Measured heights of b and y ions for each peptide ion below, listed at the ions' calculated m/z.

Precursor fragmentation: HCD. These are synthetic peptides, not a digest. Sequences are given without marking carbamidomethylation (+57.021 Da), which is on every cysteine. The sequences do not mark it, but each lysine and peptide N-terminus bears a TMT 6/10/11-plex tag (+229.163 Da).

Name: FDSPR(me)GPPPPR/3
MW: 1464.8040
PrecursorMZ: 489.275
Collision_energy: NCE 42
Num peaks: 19
175.119 34 y1
233.642 6 y4 2+
272.172 13 y2
282.169 6 y5 2+
369.224 19 y3
377.239 11 b1
423.737 8 b5 2+
444.264 4 y8 2+
452.248 100 b6 2+
466.277 36 y4
487.780 29 y9 2+
492.266 77 b2
500.774 17 b7 2+
545.294 3 y10 2+
549.301 6 b8 2+
563.330 23 y5
579.298 33 b3
620.352 32 y6
676.350 2 b4

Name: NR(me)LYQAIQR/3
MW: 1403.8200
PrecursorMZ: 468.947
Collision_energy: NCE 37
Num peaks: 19
175.119 100 y1
208.634 3 y3 2+
257.669 23 b2 2+
303.178 21 y2
314.211 6 b3 2+
344.213 17 b1
395.742 15 b4 2+
416.262 26 y3
459.772 69 b5 2+
487.299 79 y4
495.290 84 b6 2+
551.832 25 b7 2+
615.357 46 y5
615.861 18 b8 2+
778.421 32 y6
891.505 16 y7
918.536 4 b5
989.573 8 b6
1102.657 4 b7

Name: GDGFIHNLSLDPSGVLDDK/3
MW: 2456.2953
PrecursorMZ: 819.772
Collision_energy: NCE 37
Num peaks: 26
376.276 42 y1
402.219 9 b2
428.729 61 b6 2+
459.240 5 b3
485.751 89 b7 2+
491.303 30 y2
530.298 4 y8 2+
542.293 21 b8 2+
585.809 14 b9 2+
606.308 63 b4
642.351 1 b10 2+
699.864 21 b11 2+
719.393 100 b5
818.482 6 y5
856.451 13 b6
875.504 13 y6
962.536 11 y7
970.494 5 b7
1059.588 53 y8
1083.578 2 b8
1170.610 2 b9
1174.615 8 y9
1287.699 3 y10
1374.731 4 y11
1398.721 4 b11
1487.815 1 y12

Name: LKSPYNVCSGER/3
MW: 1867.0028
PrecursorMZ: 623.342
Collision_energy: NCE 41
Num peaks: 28
175.119 77 y1
304.162 3 y2
343.254 27 b1
350.760 23 b2 2+
361.183 9 y3
394.276 44 b3 2+
442.802 3 b4 2+
448.215 17 y4
524.334 39 b5 2+
581.355 100 b6 2+
608.246 29 y5
630.889 19 b7 2+
700.512 7 b2
707.314 18 y6
710.905 7 b8 2+
754.421 3 b9 2+
763.385 14 y11 2+
782.932 3 b10 2+
787.544 6 b3
821.357 26 y7
847.453 11 b11 2+
984.420 12 y8
1047.660 2 b5
1081.473 41 y9
1161.703 6 b6
1168.505 24 y10
1260.772 2 b7
1525.763 2 y11

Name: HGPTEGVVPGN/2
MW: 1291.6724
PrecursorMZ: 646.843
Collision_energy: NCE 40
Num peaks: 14
133.061 11 y1
190.082 21 y2
287.135 100 y3
367.229 37 b1
376.200 7 b5 2+
386.203 4 y4
404.711 49 b6 2+
424.251 22 b2
454.245 1 b7 2+
622.351 5 b4
751.394 11 b5
808.415 41 b6
907.484 30 b7
1006.552 6 b8

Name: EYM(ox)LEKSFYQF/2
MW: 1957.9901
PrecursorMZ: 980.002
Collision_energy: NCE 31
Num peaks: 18
294.145 8 y2
359.213 71 b1
457.208 6 y3
522.276 33 b2
634.852 27 b6 2+
669.312 15 b3
678.368 27 b7 2+
751.902 56 b8 2+
782.396 10 b4
833.434 73 b9 2+
897.463 100 b10 2+
911.438 21 b5
1048.567 67 y6
1177.609 29 y7
1290.693 35 y8
1355.728 8 b7
1600.792 13 y10
1665.860 19 b9

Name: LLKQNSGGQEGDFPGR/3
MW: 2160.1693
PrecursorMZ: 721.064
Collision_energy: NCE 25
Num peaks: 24
175.119 2 y1
329.193 4 y3
343.254 3 b1
407.302 3 b3 2+
456.338 1 b2
471.331 3 b4 2+
476.262 55 y4
528.352 6 b5 2+
571.869 4 b6 2+
600.379 2 b7 2+
628.890 2 b8 2+
648.310 5 y6
692.919 4 b9 2+
757.441 10 b10 2+
777.353 1 y7
843.465 100 b12 2+
853.426 2 y14 2+
909.968 5 y15 2+
916.999 10 b13 2+
962.433 2 y9
994.036 5 b15 2+
1019.454 4 y10
1106.486 3 y11
1220.529 2 y12

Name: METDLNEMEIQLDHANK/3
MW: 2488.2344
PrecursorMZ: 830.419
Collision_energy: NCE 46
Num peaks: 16
349.711 3 y4 2+
361.211 11 b1
376.276 14 y1
490.253 16 b2
490.319 23 y2
561.356 30 y3
591.301 9 b3
698.415 14 y4
706.328 100 b4
813.442 6 y5
819.412 33 b5
926.526 3 y6
933.455 31 b6
1062.497 28 b7
1193.538 5 b8
1322.581 5 b9

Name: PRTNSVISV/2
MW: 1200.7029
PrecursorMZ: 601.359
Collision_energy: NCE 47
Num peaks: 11
118.086 31 y1
205.118 53 y2
349.711 26 b4 2+
393.227 100 b5 2+
442.761 30 b6 2+
483.324 7 b2
499.303 5 b7 2+
584.372 6 b3
698.415 27 b4
785.447 57 b5
884.515 26 b6

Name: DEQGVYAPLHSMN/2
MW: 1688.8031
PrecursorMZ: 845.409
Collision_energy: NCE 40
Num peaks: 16
133.061 10 y1
264.101 2 y2
345.197 39 b1
351.133 1 y3
474.240 24 b2
488.192 14 y4
602.298 24 b3
659.320 79 b4
670.346 2 b10 2+
698.329 3 y6
713.862 2 b11 2+
758.388 100 b5
921.452 59 b6
992.489 54 b7
1089.541 5 b8
1202.625 9 b9